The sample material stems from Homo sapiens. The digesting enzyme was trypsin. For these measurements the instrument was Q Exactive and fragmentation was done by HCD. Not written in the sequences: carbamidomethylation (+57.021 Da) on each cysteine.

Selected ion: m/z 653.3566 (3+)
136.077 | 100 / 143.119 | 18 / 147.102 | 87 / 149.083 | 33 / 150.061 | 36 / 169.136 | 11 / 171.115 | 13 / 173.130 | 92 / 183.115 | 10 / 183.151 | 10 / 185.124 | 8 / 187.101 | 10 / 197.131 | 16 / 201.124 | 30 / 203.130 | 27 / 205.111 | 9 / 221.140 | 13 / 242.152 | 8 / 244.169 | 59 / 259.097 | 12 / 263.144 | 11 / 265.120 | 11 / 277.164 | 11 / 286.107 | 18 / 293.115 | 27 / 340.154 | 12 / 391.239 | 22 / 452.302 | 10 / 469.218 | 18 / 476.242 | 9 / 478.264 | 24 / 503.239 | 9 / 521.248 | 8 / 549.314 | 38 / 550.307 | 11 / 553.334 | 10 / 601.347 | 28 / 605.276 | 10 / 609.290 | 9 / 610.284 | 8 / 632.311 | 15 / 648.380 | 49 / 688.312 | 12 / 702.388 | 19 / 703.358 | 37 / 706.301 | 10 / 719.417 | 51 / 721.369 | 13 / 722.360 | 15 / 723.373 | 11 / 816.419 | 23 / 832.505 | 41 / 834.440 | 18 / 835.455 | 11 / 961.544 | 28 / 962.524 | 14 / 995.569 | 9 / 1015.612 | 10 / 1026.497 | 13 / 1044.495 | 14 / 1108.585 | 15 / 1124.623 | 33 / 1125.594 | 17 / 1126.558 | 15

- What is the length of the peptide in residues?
  Number of residues: 19.

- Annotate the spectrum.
  244.169  y2 +PK
391.239  y3 +F
478.264  y4 +S
549.314  y5 +A
648.380  y6 +V
719.417  y7 +A
832.505  y8 +L
961.544  y9 +E
1124.623  y10 +Y
201.124  b2 +TV
721.369  b8
834.440  b9 +I
1126.558  b11 +YE
702.388  y7-NH3
183.115  b2-H2O
632.311  b7-H2O
703.358  b8-H2O
816.419  b9-H2O
173.130  a2
143.119  int AV-CO
171.115  int AV
242.152  int AVA
265.120  int YE-CO
293.115  int YE
136.077  imm. Y

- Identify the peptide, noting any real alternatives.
  TVGGTAYAIYELAVASFPK
How sure: 99%

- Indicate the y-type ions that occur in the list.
  y2, y3, y4, y5, y6, y7, y8, y9 and y10.

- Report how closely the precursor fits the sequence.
  Calculated m/z: 653.3472; error: +14.4 ppm.